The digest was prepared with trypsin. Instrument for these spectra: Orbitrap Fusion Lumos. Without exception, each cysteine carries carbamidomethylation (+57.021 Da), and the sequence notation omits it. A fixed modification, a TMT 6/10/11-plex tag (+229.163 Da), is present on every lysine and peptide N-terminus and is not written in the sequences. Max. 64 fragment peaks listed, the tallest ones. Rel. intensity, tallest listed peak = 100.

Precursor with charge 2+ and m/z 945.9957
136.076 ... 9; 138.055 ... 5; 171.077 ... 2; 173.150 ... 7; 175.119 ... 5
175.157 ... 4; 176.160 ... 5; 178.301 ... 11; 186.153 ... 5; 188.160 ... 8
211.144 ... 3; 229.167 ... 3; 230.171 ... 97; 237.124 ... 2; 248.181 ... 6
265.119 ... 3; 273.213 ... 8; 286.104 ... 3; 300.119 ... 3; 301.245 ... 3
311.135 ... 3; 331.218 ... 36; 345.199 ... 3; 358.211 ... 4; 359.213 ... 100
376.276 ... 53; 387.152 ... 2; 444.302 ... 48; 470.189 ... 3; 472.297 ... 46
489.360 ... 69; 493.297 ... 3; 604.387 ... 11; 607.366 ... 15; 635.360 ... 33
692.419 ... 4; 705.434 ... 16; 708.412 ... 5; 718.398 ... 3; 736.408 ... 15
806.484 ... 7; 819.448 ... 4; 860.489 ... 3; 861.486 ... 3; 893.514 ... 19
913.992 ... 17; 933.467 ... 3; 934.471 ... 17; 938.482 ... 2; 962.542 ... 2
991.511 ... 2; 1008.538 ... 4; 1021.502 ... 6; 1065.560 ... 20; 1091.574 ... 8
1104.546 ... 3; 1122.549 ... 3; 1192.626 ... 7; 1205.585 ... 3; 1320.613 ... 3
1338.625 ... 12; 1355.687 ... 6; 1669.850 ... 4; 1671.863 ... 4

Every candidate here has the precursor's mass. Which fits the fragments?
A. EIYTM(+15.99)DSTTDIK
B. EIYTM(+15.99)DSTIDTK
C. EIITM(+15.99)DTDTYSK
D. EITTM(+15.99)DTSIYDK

EIYTM(+15.99)DSTTDIK, option A.

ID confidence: 99%
Interpreted peaks:
136.076,Imm-Y
230.171,intact tag
237.124,int YT-CO
265.119,int YT
331.218,a(1)
359.213,b(1)
376.276,y(1)
444.302,a(2)
472.297,b(2)
489.360,y(2)
604.387,y(3)
607.366,a(3)
635.360,b(3)
705.434,y(4)
708.412,a(4)
718.398,b(4)-H2O
736.408,b(4)
806.484,y(5)
819.448,b(5)-CH4SO
893.514,y(6)
913.992,precursor-CH4SO^2+
934.471,b(6)-CH4SO
991.511,y(7)-NH3
1008.538,y(7)
1021.502,b(7)-CH4SO
1091.574,y(8)-CH4SO
1122.549,b(8)-CH4SO
1192.626,y(9)-CH4SO
1338.625,b(10)-CH4SO
1355.687,y(10)-CH4SO